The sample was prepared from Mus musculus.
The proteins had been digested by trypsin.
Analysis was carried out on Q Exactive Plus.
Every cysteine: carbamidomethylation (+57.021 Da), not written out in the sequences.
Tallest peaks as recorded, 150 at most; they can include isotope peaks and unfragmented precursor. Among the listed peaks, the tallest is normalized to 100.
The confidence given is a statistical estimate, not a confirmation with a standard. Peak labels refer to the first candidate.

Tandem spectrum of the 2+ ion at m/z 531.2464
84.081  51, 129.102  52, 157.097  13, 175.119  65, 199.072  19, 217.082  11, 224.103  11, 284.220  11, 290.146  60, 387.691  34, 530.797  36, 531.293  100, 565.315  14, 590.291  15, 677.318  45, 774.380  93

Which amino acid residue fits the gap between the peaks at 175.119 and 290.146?
The two peaks differ by 115.027; this matches aspartate (D), residue mass 115.027.

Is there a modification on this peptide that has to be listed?
No modification to report.

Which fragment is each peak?
y1 +R 175.12; y2 +D 290.15; y5 +GKD 590.29; y6 +S 677.32; y7 +P 774.38; y7^2 387.69; b2 +ES 217.08; b2-18 199.07; imm K-17 84.08

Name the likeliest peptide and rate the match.
ESAPSGKDDR
Reliability: 0.99